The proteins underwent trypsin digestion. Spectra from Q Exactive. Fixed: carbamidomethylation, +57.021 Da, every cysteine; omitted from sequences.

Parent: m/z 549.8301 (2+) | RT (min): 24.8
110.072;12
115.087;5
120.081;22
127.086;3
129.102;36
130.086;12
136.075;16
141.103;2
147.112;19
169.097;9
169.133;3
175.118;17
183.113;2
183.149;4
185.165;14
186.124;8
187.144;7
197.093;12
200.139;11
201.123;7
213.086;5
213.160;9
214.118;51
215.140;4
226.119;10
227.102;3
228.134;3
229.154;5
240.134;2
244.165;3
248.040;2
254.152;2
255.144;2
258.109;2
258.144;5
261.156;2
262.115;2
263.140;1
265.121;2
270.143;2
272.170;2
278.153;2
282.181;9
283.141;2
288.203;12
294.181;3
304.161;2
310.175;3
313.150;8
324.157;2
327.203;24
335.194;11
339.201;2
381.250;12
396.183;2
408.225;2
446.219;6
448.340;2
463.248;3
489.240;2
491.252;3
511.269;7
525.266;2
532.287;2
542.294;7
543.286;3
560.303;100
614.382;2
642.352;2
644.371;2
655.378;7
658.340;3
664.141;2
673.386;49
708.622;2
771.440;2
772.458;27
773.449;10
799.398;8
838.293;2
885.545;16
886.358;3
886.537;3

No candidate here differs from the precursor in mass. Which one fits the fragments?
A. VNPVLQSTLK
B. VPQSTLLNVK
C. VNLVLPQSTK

C - VNLVLPQSTK. The number of matched b and y ions is 3 for A, 1 for B and 9 for C.

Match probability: 0.99
Ion assignments: y1-H2O 129.102, y1-NH3 130.086, y1 147.112, int. LV-CO 185.165, a2 186.124, b2-NH3 197.093, int. NL-CO 200.139, int. LV 213.160, b2 214.118, int. PQ 226.119, int. NL 228.134, b3-NH3 310.175, int. PQS 313.150, b3 327.203, y3 335.194, int. LPQ 339.201, y4-NH3 446.219, y4 463.248, y5-H2O 542.294, y5 560.303, y6-H2O 655.378, y6 673.386, y7 772.458, y8 885.545